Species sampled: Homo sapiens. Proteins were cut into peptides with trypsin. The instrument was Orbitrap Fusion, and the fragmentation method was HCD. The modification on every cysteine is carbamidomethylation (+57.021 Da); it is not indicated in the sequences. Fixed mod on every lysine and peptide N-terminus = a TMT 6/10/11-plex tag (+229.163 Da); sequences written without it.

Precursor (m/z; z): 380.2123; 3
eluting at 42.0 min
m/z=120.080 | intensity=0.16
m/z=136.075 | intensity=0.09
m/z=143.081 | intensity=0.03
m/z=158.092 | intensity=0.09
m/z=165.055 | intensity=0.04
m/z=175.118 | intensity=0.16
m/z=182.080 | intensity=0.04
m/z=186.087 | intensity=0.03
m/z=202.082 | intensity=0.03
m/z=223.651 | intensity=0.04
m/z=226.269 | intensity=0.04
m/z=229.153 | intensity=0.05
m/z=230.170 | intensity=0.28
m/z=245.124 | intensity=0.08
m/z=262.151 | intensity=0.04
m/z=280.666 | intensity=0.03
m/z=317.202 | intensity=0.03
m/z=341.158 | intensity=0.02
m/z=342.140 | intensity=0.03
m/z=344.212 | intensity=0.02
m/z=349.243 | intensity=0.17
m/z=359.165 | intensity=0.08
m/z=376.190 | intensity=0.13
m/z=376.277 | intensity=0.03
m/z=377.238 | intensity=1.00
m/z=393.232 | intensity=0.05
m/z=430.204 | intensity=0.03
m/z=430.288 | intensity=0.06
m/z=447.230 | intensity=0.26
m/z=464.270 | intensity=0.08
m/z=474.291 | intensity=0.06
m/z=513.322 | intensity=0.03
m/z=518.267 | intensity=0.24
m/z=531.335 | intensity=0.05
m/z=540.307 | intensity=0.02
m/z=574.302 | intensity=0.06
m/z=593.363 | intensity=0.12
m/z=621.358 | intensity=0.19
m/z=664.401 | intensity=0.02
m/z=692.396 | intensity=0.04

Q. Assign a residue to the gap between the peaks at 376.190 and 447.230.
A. It works out to 71.040, which fits alanine (A) (residue mass 71.037).

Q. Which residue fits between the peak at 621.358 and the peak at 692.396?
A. The observed gap, 71.038, agrees with the residue mass of alanine (A), 71.037.

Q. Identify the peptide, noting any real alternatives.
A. FPFAANSR, 99%

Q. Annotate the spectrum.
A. immonium F 120.080; internal AA 143.081; y1-NH3 158.092; y1 175.118; internal AN 186.087; internal NS 202.082; tag ion 230.170; y2-NH3 245.124; y2 262.151; a1 349.243; y3-NH3 359.165; y3 376.190; b1 377.238; y4-NH3 430.204; y4 447.230; b2 474.291; y5 518.267; a3 593.363; b3 621.358; a4 664.401; b4 692.396

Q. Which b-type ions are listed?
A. b1, b2, b3 and b4.

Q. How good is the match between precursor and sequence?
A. Since the calculated m/z is 380.2117, the error works out to +1.5 ppm.

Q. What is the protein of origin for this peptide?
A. Dihydrolipoyl dehydrogenase, mitochondrial (DLD, P09622), residues 421 to 428.

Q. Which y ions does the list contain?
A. y1, y2, y3, y4 and y5.